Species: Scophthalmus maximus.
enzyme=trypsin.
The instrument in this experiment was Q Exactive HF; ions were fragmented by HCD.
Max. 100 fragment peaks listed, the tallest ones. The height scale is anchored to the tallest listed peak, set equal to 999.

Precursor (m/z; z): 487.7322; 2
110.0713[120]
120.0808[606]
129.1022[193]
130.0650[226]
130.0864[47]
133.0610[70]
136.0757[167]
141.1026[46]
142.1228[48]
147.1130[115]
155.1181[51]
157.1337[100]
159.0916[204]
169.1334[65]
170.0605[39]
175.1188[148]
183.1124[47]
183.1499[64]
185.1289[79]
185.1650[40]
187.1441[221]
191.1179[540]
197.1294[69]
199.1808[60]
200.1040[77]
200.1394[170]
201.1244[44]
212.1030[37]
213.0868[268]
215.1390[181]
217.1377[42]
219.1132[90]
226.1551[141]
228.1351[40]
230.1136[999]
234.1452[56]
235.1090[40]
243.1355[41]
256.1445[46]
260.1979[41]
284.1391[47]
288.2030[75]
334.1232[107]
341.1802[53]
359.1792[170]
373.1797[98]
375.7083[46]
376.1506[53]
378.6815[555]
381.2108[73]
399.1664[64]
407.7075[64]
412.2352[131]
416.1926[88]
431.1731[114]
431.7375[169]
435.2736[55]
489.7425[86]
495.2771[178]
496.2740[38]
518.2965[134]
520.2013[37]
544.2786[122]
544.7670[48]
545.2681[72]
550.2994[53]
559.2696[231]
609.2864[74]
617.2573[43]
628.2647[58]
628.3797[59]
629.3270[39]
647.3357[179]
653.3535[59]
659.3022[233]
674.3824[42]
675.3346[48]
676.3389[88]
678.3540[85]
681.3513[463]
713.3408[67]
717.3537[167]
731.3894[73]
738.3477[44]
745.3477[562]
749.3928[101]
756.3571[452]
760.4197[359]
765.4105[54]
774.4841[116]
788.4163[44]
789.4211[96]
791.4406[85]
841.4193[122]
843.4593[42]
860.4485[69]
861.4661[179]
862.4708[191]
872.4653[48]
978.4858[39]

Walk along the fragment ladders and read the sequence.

Precursor m/z = 487.7322, charge = 2+, neutral mass = 973.450 Da.

The y ions, taken from the C-terminus, build up from water plus a proton (19.018):
y1 133.0610: +114.0432 = N
y2 230.1136: +97.0526 = P
y3 416.1926: +186.0790 = W
Subtract the last y ion from the whole peptide (MH+): 558.26 = a gap of unknown composition

We read the b series from the N-terminus, starting from a proton (1.007):
b2 226.1551: +225.1478 = possibly K + P
b3 412.2352: +186.0801 = W
b4 559.2696: +147.0344 = M(+15.99)
b5 745.3477: +186.0781 = W
From the last b ion to the whole peptide (MH+, less water): 211.10 = possibly N + P

Reading, N- to C-terminus: (225.1478 Da)WM[+15.9949]WPN (unresolved stretches are given as masses).

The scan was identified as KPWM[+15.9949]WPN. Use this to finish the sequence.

225.1478 Da is KP, whose residues add up to 225.148.
The peptide's calculated mass is 973.448 Da.

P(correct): 0.98
Ions assigned: 230.1136 y2, 745.3477 b5, 681.3513 b5-64, 213.0868 y2-17, 559.2696 b4, 159.0916 Imm-W, 717.3537 a5, 226.1551 b2, 412.2352 b3, 431.1731 internal PWM[+15.9949], 373.1797 b5^2+, 416.1926 y3, 133.0610 y1, 399.1664 y3-17, 617.2573 internal PWM[+15.9949]W, 212.1030 y2-18, 520.2013 internal WM[+15.9949]W